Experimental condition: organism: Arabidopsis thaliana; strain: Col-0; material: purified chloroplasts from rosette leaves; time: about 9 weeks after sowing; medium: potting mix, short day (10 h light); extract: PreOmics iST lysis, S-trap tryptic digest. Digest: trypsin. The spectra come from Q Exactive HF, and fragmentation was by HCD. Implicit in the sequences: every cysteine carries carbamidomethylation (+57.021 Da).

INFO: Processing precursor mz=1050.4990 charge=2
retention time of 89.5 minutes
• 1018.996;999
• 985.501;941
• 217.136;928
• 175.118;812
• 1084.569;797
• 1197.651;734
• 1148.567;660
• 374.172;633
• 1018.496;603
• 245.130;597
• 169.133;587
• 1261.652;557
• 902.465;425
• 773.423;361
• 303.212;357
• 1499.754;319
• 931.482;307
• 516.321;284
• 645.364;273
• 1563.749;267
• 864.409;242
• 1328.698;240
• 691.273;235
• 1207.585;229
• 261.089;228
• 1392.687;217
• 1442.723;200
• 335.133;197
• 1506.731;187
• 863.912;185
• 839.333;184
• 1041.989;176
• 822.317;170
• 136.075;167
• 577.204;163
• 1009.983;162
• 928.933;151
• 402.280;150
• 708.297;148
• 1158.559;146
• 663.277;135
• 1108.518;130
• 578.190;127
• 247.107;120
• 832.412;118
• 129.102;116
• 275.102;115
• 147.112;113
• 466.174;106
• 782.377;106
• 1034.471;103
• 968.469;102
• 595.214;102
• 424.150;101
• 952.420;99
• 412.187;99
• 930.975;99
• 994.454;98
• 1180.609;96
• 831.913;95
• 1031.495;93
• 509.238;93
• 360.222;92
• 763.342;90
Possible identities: {"LMEYGNMLVM[+15.9949]EQENVKR": "99%"}
Mass error: -0.7 ppm
Intensity explained: 80%
Measured neutral mass: 2098.983 Da
Residues the ladder does not order: L1-M2, V9-M10
Assigned peaks:
- y1, 175.118
- y2, 303.212
- y3, 402.280
- y4, 516.321
- y5, 645.364
- y6, 773.423
- y7, 902.465
- y9, 1148.567
- y10, 1261.652
- y11, 1392.687
- y12, 1506.731
- y13, 1563.749
- y13++, 782.377
- y14++, 863.912
- b2, 245.130
- b3, 374.172
- b6, 708.297
- b7, 839.333
- b8, 952.420
- y8-CH4SO, 985.501
- y8-H2O, 1031.495
- y9-CH4SO, 1084.569
- y10-CH4SO, 1197.651
- y11-CH4SO, 1328.698
- y13-CH4SO, 1499.754
- y14-CH4SO++, 831.913
- b6-NH3, 691.273
- b7-NH3, 822.317
- b9-NH3, 1034.471
- a2, 217.136
- p-CH4SO++, 1018.496
- p-NH3++, 1041.989
- internal VM[+15.9949], 247.107
- internal ME, 261.089
- internal YGN, 335.133
- internal MEY, 424.150
- internal YGNM, 466.174
- immonium Y, 136.075
- y14-CH4SO++ iso1, 832.412
- y14++ iso1, 864.409
- p-CH4SO++ iso1, 1018.996